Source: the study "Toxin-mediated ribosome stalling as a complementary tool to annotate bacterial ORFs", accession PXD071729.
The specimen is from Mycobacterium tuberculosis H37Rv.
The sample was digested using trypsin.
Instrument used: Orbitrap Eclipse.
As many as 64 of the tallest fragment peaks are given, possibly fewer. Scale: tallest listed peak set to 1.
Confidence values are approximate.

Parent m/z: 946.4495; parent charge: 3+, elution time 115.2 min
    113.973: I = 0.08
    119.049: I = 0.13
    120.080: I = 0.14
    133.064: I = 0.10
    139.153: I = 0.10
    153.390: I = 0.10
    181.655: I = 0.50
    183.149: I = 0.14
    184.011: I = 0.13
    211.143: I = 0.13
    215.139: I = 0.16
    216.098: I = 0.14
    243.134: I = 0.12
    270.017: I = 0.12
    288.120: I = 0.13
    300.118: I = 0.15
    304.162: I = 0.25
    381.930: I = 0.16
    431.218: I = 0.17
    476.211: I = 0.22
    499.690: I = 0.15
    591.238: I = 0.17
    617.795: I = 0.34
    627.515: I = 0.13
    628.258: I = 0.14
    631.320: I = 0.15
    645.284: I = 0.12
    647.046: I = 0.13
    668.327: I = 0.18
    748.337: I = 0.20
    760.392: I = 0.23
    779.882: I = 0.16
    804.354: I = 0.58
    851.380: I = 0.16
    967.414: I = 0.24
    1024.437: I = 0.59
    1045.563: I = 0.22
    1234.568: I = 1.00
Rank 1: TDTLVDELTADITNTPLGYGGVDGDER (90%)
PTMs: none; Chemical formula: C119H189N31O49; Explained intensity: 56%; Bonds covered: 8 of 26; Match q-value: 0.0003; Source protein: Quinolinate synthase (nadA, P9WJK1); Taxon: Mycobacterium tuberculosis; Precursor neutral mass: 2836.327 Da; Stretches of unproven order: T1-L4, V5-T15, P16-L17, G20-V22, G24-D25, E26-R27
Interpreted peaks: y2 304.16, y4 476.21, y5 591.24, y8 804.35, y9 967.41, y10 1024.44, y12 1234.57, y12²⁺ 617.80, b4 431.22, b3-H2O 300.12, internal PL-CO 183.15, internal PL 211.14, internal TL 215.14, internal TN 216.10, internal EL 243.13, internal TAD 288.12